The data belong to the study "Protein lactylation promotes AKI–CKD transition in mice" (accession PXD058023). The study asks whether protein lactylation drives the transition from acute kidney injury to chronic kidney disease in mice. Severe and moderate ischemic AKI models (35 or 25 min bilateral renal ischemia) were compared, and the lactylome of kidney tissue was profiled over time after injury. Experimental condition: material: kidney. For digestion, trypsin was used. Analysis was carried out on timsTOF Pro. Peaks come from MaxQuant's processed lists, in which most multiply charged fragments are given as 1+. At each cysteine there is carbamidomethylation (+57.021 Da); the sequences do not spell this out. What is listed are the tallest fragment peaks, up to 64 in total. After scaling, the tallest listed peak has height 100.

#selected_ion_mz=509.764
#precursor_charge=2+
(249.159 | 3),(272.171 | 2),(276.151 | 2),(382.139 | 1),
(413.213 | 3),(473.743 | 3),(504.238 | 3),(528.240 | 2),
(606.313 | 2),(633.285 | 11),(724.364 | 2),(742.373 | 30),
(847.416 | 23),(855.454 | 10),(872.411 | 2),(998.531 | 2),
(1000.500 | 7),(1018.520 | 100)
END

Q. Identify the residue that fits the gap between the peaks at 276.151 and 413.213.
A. Gap 137.062: histidine (H), residue mass 137.059.

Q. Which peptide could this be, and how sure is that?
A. YLK[+86.0368]DHEK
How sure: fairly high, 90%

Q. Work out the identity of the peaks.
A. {"249.159": "a2", "276.151": "y2", "413.213": "y3", "528.240": "y4", "606.313": "b4", "724.364": "y5-H2O", "742.373": "y5", "855.454": "y6", "872.411": "b6", "1018.520": "p"}

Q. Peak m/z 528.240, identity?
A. m/z 528.240 = y4; the last 4 residues (DHEK), charge 1+.

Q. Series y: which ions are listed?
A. y2, y3, y4, y5 and y6.